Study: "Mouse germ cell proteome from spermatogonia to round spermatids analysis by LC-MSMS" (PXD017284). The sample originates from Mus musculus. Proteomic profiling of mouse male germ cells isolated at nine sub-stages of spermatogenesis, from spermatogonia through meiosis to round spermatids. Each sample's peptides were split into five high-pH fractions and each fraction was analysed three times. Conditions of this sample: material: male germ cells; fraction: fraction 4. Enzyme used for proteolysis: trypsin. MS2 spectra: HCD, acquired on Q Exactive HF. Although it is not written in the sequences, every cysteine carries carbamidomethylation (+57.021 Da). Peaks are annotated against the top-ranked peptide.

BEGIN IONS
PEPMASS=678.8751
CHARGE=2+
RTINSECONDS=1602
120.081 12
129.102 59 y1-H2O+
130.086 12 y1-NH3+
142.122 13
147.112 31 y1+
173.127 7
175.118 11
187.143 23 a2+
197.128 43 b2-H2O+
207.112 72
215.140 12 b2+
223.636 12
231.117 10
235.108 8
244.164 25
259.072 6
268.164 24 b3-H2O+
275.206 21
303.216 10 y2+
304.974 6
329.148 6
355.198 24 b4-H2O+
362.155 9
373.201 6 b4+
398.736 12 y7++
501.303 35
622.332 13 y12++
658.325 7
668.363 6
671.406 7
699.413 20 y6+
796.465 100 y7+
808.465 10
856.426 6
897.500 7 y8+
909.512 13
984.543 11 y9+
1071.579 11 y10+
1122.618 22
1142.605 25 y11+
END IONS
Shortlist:
1. LTASSTPPALDRK	99%
PTMs: none | Elemental formula: C58H101N17O20 | Monoisotopic mass: 1355.7409 Da | Precursor mass error: -3.9 ppm | Share of listed intensity explained: 58% | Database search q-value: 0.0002 | Protein: Exportin-4 (Xpo4, Q9ESJ0) | Protein positions: 1116-1128 | Taxon: Mus musculus | Order not shown by the fragments: P8-D11